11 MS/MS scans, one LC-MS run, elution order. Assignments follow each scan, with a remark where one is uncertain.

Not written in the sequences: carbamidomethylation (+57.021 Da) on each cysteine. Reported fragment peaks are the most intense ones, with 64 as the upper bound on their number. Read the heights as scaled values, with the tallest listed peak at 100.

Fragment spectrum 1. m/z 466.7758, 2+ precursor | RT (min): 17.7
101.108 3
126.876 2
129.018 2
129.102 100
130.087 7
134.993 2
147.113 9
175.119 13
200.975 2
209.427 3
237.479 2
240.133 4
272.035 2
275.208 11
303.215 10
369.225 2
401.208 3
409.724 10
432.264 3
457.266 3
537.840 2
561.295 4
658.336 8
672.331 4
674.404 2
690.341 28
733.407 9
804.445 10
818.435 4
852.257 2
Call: KALETDKK [98%]
Calculated mass: 931.5338 Da
Cleavages seen: 4 of 7
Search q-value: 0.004
Measured neutral mass: 931.537 Da
Ion assignments:
- a1, 101.108
- y1-H2O, 129.102
- y1-NH3, 130.087
- y1, 147.113
- y2, 275.208
- b6, 658.336
- y6, 733.407
- y7, 804.445

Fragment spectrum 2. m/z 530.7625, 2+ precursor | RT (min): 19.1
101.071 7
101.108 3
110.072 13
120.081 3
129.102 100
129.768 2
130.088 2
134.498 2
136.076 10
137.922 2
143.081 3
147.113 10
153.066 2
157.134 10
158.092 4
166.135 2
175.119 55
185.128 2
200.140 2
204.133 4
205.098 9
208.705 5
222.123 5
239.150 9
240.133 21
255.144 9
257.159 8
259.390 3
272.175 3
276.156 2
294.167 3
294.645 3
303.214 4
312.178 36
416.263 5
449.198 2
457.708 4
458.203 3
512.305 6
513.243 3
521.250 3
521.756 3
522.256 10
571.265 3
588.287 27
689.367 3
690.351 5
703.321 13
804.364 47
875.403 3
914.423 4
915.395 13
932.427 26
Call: KQTDFEHR [99%]
Calculated mass: 1059.5098 Da
Cleavages seen: 6 of 7
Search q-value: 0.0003
Measured neutral mass: 1059.510 Da
Ion assignments:
- immonium Q, 101.071
- a1, 101.108
- immonium H, 110.072
- immonium F, 120.081
- y1-NH3, 158.092
- y1, 175.119
- b2-H2O, 239.150
- b2-NH3, 240.133
- b2, 257.159
- y2-H2O, 294.167
- y4++, 294.645
- y2, 312.178
- y7-H2O++, 457.708
- y7-NH3++, 458.203
- parent-H2O++, 521.756
- parent-NH3++, 522.256
- y4-NH3, 571.265
- y4, 588.287
- y5, 703.321
- y6, 804.364
- y7-H2O, 914.423
- y7-NH3, 915.395
- y7, 932.427

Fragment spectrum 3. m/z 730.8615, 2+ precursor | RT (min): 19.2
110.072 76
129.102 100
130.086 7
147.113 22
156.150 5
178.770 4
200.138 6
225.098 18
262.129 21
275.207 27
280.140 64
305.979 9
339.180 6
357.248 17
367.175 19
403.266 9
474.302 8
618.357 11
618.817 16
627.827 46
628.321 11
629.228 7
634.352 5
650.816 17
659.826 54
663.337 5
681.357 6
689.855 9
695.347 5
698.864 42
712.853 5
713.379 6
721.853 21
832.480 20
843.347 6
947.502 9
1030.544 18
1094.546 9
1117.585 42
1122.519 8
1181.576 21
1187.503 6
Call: AAHSM[+15.9949]DTLGSAGAKK [99%]
Calculated mass: 1459.7089 Da
Cleavages seen: 11 of 14
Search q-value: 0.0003
Measured neutral mass: 1459.708 Da
Ion assignments:
- immonium H, 110.072
- y1-H2O, 129.102
- y1-NH3, 130.086
- y1, 147.113
- AK internal, 200.138
- HS internal, 225.098
- b3-H2O, 262.129
- y2, 275.207
- b3, 280.140
- b4, 367.175
- y4, 403.266
- y5, 474.302
- y7, 618.357
- y13-CH4SO++, 627.827
- b6, 629.228
- y13-H2O++, 650.816
- y13++, 659.826
- y14++, 695.347
- parent-CH4SO++, 698.864
- parent-H2O++, 721.853
- y9, 832.480
- y10, 947.502
- y11-CH4SO, 1030.544
- y11, 1094.546
- y12-CH4SO, 1117.585
- b13-CH4SO, 1122.519
- y12, 1181.576

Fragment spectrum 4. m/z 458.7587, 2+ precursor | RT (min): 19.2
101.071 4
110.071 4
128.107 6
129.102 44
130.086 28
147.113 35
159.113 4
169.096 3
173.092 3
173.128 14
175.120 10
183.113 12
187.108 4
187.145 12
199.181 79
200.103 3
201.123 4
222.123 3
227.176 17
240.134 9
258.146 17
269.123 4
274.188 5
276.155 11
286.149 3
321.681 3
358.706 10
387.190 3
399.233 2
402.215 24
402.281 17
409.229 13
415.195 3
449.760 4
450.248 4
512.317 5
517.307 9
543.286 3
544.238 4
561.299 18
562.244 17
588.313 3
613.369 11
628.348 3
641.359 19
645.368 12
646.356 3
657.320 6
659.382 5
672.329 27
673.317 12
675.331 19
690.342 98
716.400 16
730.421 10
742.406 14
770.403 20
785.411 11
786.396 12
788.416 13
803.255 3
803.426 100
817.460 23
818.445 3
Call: IIEREEK [98%]
Calculated mass: 915.5025 Da
Cleavages seen: 6 of 6
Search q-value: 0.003
Measured neutral mass: 915.503 Da
Ion assignments:
- y1-H2O, 129.102
- y1-NH3, 130.086
- y1, 147.113
- a2, 199.181
- b2, 227.176
- y2-H2O, 258.146
- y2, 276.155
- ER internal, 286.149
- y3-H2O, 387.190
- IER internal, 399.233
- y6++, 402.215
- ERE internal, 415.195
- parent-NH3++, 450.248
- b4, 512.317
- y4-H2O, 543.286
- EREE internal, 544.238
- y4, 561.299
- a5, 613.369
- b5, 641.359
- y5-H2O, 672.329
- y5-NH3, 673.317
- y5, 690.342
- a6, 742.406
- b6, 770.403
- y6-H2O, 785.411
- y6-NH3, 786.396
- y6, 803.426

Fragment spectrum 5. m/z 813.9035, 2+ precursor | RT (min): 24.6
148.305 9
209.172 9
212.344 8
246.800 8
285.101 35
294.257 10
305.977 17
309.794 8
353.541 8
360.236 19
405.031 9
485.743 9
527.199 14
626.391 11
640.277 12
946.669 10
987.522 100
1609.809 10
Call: M[+15.9949]HNQIPQVTSDGKR [90%]
Calculated mass: 1625.7944 Da
Cleavages seen: 4 of 13
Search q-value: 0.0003
Measured neutral mass: 1625.792 Da
Ion assignments:
- b2, 285.101
- y3, 360.236
- y9-NH3++, 485.743
- b4, 527.199
- b5, 640.277
- y9, 987.522

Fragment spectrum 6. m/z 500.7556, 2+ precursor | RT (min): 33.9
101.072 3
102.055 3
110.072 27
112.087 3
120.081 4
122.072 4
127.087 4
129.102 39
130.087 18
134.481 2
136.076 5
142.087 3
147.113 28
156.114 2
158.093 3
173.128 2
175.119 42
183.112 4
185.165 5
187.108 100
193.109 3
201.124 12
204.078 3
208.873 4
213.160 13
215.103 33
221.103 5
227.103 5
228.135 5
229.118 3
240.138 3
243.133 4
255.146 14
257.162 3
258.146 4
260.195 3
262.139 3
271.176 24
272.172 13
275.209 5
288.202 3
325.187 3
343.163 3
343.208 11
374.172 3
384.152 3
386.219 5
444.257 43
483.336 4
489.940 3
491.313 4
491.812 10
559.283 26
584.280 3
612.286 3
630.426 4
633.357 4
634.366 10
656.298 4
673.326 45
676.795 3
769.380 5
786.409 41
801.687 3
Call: DVLNDTAPR [99%]
Calculated mass: 999.4985 Da
Cleavages seen: 7 of 8
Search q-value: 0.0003
Measured neutral mass: 999.497 Da
Ion assignments:
- immonium R-NH3, 112.087
- y1-NH3, 158.093
- y1, 175.119
- VL-CO internal, 185.165
- a2, 187.108
- VL internal, 213.160
- b2, 215.103
- LN internal, 228.135
- y2-NH3, 255.146
- y2, 272.172
- LND internal, 343.163
- y3, 343.208
- y4, 444.257
- y5, 559.283
- y6-NH3, 656.298
- y6, 673.326
- y7-NH3, 769.380
- y7, 786.409

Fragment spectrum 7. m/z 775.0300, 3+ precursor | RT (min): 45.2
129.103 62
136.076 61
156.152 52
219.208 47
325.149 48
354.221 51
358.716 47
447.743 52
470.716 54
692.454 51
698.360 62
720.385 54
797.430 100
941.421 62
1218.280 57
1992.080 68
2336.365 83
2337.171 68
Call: NGQRLEVPVEM[+15.9949]NPEGYMTSR [55%]; or NGQRLEVPVEMNPEGYM[+15.9949]TSR [5%]; or something else [40%]
Measured neutral mass: 2322.068 Da
Ion assignments (first sequence):
- immonium Y, 136.076
- b8++, 447.743
- y8++, 470.716
- b6, 698.360
- b7, 797.430

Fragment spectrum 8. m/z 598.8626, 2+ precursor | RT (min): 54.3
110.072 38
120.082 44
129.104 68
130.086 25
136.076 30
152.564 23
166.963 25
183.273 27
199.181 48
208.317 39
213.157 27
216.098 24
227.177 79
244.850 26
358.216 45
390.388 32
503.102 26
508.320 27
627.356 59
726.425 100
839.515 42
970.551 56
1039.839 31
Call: ILMLVGVQPAR [90%]
Calculated mass: 1195.7111 Da
Cleavages seen: 4 of 10
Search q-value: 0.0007
Measured neutral mass: 1195.711 Da
Ion assignments:
- a2, 199.181
- b2, 227.177
- b3, 358.216
- y6, 627.356
- y7, 726.425
- y8, 839.515
- y9, 970.551

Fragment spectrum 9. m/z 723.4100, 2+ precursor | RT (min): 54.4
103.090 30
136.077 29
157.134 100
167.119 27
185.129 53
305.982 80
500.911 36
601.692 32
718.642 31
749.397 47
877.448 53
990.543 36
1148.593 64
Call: AILSALQSNPIYR [90%]
Calculated mass: 1444.8038 Da
Cleavages seen: 5 of 12
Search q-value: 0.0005
Measured neutral mass: 1444.805 Da
Ion assignments:
- immonium Y, 136.077
- a2, 157.134
- b2-H2O, 167.119
- b2, 185.129
- y6, 749.397
- y7, 877.448
- y8, 990.543
- y10, 1148.593

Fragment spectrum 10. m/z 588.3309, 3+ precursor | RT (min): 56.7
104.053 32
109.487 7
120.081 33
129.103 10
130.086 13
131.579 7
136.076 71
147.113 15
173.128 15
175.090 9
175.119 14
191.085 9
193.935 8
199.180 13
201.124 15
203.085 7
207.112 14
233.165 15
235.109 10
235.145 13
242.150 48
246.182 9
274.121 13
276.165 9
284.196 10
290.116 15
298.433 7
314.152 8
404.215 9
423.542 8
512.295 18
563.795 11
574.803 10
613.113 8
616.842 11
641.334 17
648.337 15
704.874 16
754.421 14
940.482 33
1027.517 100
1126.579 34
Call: AGLILFGNDDKM[+15.9949]LLVK [90%]
Calculated mass: 1761.9699 Da
Cleavages seen: 6 of 15
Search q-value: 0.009
Measured neutral mass: 1761.971 Da
Ion assignments:
- immonium M, 104.053
- immonium F, 120.081
- y1-H2O, 129.103
- y1-NH3, 130.086
- y1, 147.113
- b3, 242.150
- y2, 246.182
- GLI internal, 284.196
- b11-H2O++, 563.795
- y10++, 574.803
- y11++, 648.337
- y12++, 704.874
- b11-H2O, 1126.579
Probably mixed in: ISMAAYVSGELEHVTR (3+), giving y1 175.119, b2 201.124, y2 276.165, y4 512.295, y5 641.334, y6 754.421, y8 940.482, y9 1027.517

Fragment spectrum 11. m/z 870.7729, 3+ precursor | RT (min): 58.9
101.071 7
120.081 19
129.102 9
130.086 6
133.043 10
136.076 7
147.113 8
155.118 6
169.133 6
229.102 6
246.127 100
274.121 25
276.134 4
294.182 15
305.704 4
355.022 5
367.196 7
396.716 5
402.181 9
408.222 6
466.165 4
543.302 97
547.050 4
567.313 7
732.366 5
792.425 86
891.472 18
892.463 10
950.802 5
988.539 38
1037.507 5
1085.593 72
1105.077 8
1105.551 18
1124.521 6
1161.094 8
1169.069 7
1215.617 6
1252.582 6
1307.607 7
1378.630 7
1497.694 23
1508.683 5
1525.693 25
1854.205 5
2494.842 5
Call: CLQSGTLFRDEAFPPVPQSLGYK [90%]
Calculated mass: 2609.2948 Da
Cleavages seen: 10 of 22
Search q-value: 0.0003
Measured neutral mass: 2609.297 Da
Ion assignments:
- immonium Q, 101.071
- immonium F, 120.081
- y1-H2O, 129.102
- y1-NH3, 130.086
- a1, 133.043
- immonium Y, 136.076
- y1, 147.113
- a2, 246.127
- b2, 274.121
- PPV internal, 294.182
- y3, 367.196
- y7++, 396.716
- b3, 402.181
- y10++, 543.302
- y5, 567.313
- y7, 792.425
- y9, 988.539
- y10, 1085.593
- y20++, 1105.077
- b11, 1307.607
- b12, 1378.630
- b13-NH3, 1508.683
- b13, 1525.693

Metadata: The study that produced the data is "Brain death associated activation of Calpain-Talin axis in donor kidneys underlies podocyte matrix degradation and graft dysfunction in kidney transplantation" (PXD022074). Sample origin: Homo sapiens. Experimental condition: run type: fraction series; material: kidney cortex biopsy, pooled; fraction: gel slice 09. Digestion enzyme: trypsin. The data come from Q Exactive HF.